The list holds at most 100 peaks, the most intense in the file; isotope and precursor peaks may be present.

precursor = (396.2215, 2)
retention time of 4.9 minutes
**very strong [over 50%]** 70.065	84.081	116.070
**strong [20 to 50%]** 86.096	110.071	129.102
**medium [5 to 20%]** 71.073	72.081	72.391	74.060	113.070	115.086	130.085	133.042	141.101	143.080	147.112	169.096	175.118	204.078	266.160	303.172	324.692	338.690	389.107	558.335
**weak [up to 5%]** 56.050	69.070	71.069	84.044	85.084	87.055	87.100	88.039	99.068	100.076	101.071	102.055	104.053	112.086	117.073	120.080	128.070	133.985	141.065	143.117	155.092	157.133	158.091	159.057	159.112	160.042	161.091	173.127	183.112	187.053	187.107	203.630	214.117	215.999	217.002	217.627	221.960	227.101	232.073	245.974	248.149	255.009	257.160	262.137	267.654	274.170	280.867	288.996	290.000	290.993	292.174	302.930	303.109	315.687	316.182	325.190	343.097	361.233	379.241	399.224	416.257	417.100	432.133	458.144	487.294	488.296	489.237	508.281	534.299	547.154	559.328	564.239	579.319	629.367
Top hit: HKIEPAP
Match confidence: 90%
Chemical formula: C36H58N10O10 | Monoisotopic mass: 790.4337 Da | Precursor mass error: -6.7 ppm | Source protein: Putative Cation efflux system protein CzcB (NITMOv2_3909, A0A0K2GH59) | Observed mass: 790.428 Da | Order not fixed by the main ion series: H1-K2
Peaks accounted for:
y1 116.070
imm(K-17) 84.081
imm(P) 70.065
imm(L/I) 86.096
imm(H) 110.071
b5^2+ 303.172
y2-18 169.096
b2 266.160
b6^2+ 338.690
imm(E-18) 84.044
b4 508.281
y1 13C 117.073
b3-18 361.233
imm(E) 102.055
b2-18 248.149
imm(K-17) 13C 85.084
b3 379.241
imm(P) 13C 71.069
y2 187.107
imm(L/I) 13C 87.100

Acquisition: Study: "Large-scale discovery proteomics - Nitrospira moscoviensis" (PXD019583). The sample was obtained from Nitrospira moscoviensis. Sample conditions: run type: fraction series; strain: M-1; genome: NZ_CP011801.1; material: cells; medium: NOB mineral salts medium with nitrite; setting: membrane bioreactor, steady state; extract: soluble protein fraction, high pH reversed-phase fractionated; fraction: high pH fraction 1. Digested with trypsin. Acquired on Q Exactive.